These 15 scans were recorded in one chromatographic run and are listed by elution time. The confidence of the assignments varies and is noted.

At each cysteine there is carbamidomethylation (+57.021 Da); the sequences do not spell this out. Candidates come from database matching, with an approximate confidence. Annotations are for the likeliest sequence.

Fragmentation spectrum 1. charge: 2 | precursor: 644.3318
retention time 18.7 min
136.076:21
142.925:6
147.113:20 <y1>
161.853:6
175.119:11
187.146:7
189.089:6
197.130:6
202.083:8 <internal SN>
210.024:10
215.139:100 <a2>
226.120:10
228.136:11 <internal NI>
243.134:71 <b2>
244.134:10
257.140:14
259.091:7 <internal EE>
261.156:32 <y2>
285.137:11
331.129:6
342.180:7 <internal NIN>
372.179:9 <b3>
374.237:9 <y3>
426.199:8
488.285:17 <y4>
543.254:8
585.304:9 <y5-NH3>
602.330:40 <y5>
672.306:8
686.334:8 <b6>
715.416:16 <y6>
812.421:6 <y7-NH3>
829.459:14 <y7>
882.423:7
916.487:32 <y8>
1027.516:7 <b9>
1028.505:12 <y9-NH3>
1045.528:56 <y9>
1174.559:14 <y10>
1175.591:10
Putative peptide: LEESNINNINK [0.99]
Mods: none | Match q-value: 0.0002 | Neutral mass: 1286.649 Da

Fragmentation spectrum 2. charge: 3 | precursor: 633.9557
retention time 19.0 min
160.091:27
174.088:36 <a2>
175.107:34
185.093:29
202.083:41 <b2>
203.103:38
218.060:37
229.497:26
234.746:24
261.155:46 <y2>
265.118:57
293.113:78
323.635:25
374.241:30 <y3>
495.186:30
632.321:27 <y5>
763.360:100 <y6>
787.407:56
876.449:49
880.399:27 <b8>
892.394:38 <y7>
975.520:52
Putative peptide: NSLAHNNEQEMEELNK [0.90]
Mods: none | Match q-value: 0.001 | Neutral mass: 1898.845 Da

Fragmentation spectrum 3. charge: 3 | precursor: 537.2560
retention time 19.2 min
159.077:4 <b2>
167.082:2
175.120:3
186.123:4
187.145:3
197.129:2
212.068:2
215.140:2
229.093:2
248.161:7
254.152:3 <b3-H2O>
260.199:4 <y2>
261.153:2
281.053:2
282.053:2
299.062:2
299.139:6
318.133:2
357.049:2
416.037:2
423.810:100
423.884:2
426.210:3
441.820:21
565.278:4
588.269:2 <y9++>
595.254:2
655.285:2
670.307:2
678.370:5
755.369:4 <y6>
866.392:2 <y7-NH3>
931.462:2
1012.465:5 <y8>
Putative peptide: GTIYYEQNEHDIK [0.90]
Mods: none | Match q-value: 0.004 | Neutral mass: 1608.746 Da

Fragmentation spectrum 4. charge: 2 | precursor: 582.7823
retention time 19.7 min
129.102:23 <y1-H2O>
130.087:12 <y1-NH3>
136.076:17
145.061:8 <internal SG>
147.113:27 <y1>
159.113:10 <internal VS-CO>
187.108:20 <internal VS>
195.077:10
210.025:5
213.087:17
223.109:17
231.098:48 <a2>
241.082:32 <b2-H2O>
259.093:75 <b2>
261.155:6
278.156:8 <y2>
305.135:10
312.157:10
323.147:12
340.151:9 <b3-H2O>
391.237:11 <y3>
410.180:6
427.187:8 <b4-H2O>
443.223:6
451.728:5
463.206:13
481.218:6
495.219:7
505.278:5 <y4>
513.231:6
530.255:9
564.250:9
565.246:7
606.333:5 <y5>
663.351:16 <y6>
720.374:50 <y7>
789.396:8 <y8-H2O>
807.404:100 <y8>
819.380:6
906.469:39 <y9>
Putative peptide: EEVSGGTNLMK [0.99]
Mods: none | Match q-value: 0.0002 | Neutral mass: 1163.550 Da

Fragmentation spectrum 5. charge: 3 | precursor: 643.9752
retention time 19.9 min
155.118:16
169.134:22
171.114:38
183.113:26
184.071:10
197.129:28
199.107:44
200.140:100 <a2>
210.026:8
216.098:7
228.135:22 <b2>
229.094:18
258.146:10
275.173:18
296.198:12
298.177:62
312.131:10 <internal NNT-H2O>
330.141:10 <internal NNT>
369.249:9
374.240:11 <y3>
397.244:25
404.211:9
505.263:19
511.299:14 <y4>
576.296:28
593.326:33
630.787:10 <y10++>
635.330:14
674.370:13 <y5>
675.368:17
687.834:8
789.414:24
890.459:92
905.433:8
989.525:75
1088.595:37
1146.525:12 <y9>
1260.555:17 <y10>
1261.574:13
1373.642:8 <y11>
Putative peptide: NINNTLNDDNQYHNIK [0.90]
Mods: none | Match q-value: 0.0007 | Neutral mass: 1928.904 Da
Likely interfering peptide: TPVVTNVATEQK [z=2] - 199.107 b2; 275.173 y2; 298.177 b3; 397.244 b4; 404.211 y3; 505.263 y4; 576.296 y5; 675.368 y6; 789.414 y7; 890.459 y8; 989.525 y9; 1088.595 y10

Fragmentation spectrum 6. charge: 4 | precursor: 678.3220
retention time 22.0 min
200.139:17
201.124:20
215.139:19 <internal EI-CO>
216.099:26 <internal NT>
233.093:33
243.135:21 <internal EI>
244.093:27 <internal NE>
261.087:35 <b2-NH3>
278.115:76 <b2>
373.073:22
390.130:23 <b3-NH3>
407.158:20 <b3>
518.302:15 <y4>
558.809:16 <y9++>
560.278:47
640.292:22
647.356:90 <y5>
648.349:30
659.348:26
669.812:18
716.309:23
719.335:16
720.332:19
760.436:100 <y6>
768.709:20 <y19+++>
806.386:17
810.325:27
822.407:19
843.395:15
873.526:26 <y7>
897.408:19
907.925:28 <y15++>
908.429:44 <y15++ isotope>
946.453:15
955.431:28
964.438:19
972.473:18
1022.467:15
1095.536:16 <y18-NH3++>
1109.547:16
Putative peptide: YNEPTYKPNNDEENEIIENTKR [0.90]
Mods: none | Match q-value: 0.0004 | Neutral mass: 2709.259 Da

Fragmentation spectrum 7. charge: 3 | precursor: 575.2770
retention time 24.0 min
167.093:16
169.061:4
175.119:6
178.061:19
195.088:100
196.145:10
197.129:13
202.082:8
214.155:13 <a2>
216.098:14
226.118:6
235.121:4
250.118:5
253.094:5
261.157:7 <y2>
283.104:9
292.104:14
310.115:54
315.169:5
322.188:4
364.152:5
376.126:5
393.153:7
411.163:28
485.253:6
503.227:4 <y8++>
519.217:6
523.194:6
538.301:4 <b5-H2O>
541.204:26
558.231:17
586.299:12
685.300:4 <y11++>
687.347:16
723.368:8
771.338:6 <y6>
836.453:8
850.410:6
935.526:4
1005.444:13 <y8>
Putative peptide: QILSNYPHMSYENK [0.90]
Mods: none | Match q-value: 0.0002 | Neutral mass: 1722.809 Da
Likely interfering peptide: EGNYTTYFR [z=2] - 175.119 y1; 322.188 y2; 485.253 y3; 586.299 y4; 687.347 y5; 850.410 y6

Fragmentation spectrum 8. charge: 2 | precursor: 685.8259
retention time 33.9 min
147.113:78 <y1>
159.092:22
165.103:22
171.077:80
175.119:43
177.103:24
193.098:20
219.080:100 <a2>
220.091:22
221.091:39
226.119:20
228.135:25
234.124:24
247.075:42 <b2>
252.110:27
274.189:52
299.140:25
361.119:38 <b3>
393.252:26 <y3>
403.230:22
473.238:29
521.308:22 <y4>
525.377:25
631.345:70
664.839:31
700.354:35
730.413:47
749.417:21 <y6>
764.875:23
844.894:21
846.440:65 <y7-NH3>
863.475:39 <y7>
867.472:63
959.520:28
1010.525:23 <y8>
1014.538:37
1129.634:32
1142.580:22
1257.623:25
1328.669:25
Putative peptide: DMNFNDIQFVK [0.99]
Mods: none | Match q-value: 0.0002 | Neutral mass: 1369.637 Da
Likely interfering peptide: YGFCEAADQFHVLDEVR [z=3] - 175.119 y1; 221.091 b2; 274.189 y2; 403.230 y3; 631.345 y5; 730.413 y6; 867.472 y7; 1014.538 y8; 1257.623 y10; 1328.669 y11

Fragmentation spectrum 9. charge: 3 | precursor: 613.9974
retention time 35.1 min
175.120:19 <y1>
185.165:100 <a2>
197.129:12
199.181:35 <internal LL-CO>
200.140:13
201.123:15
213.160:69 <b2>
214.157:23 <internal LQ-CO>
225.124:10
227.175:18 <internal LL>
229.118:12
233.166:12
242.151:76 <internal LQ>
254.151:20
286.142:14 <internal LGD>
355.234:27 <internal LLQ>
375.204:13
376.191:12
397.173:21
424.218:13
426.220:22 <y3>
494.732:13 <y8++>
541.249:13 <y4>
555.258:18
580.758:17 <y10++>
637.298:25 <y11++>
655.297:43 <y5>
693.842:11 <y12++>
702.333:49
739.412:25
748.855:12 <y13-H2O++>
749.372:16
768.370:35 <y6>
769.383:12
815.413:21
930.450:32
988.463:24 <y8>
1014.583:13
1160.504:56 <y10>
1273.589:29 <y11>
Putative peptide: VLLQILGDGYINDNHR [0.99]
Mods: none | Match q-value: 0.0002 | Neutral mass: 1838.970 Da

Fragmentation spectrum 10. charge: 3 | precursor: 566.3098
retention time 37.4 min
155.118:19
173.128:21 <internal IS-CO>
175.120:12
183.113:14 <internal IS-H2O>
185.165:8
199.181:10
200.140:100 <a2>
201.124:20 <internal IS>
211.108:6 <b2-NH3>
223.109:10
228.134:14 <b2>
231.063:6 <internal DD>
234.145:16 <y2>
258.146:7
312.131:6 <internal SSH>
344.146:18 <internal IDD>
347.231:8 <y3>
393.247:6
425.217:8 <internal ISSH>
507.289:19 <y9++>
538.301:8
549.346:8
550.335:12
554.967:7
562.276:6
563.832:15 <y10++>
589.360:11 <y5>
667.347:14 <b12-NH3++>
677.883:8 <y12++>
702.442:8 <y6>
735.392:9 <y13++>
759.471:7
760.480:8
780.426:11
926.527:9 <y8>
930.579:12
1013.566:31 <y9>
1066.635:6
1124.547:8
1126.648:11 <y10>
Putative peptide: NIDDIISSHILEISK [0.99]
Mods: none | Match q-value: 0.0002 | Neutral mass: 1695.908 Da

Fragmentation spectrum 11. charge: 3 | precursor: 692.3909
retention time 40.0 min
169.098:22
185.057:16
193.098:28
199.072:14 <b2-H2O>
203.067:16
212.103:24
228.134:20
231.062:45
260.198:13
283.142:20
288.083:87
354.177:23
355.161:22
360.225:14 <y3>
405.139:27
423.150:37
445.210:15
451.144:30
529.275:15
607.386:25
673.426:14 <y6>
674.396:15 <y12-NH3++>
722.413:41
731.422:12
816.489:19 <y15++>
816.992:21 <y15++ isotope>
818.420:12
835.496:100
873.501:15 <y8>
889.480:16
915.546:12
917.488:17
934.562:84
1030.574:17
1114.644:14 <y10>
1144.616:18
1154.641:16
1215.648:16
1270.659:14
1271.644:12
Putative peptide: ESINPAVHLLQEASLINVK [0.90]
Mods: none | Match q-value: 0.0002 | Neutral mass: 2074.151 Da
Likely interfering peptide: DDGYVIDFSILK [z=2] - 231.062 b2; 260.198 y2; 288.083 b3; 451.144 b4; 607.386 y5; 722.413 y6; 835.496 y7; 934.562 y8

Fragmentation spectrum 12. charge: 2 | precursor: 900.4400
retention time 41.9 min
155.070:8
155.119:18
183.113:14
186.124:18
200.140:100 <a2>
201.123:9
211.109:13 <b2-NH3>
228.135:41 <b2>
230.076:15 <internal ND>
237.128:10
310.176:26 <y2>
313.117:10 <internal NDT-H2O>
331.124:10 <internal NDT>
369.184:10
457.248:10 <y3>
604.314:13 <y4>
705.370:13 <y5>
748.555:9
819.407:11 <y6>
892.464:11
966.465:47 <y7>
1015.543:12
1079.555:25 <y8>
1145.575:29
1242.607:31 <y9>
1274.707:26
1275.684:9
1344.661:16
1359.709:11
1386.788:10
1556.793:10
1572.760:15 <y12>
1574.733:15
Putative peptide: NLNDTYIFNTFFYK [0.99]
Mods: none | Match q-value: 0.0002 | Neutral mass: 1798.865 Da

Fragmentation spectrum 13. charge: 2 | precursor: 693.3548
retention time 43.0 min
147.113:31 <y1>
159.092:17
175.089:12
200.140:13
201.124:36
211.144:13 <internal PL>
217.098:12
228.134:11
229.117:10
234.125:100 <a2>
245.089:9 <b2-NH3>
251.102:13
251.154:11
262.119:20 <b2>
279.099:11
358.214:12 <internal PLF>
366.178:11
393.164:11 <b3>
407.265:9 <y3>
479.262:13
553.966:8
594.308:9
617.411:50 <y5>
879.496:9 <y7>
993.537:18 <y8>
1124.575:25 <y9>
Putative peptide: NFMNFDPLFIK [0.99]
Mods: none | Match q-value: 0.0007 | Neutral mass: 1384.695 Da

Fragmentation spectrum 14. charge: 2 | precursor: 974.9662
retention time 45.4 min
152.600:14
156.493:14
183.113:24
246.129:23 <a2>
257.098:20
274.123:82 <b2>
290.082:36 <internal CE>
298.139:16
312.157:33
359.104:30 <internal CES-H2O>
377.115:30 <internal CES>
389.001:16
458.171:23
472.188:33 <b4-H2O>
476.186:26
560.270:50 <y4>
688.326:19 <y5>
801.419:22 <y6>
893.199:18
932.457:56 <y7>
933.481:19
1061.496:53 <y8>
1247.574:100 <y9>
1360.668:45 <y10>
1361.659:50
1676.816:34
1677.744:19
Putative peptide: LCESVIWEMLQSYYK [0.99]
Mods: only the fixed ones | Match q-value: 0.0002 | Neutral mass: 1947.918 Da

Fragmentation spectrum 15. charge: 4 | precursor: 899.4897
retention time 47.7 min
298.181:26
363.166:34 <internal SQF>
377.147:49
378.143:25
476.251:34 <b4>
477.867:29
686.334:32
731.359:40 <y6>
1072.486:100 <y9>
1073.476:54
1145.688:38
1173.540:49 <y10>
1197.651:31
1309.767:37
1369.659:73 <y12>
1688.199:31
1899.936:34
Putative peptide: ISQFLIDVVDSYIIKPIPALPVTPDEPHHNNI [0.60]
Neutral mass: 3593.930 Da

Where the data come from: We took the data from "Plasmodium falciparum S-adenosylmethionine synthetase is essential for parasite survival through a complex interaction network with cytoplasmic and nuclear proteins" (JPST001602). Conditions of this sample: organism: Plasmodium falciparum; strain: NF54; extract: streptavidin pull-down of biotinylated proteins; method: nanoLC-MS/MS Orbitrap Exploris 480 DDA positive mode. The proteins were cleaved with trypsin. Acquired with HCD fragmentation.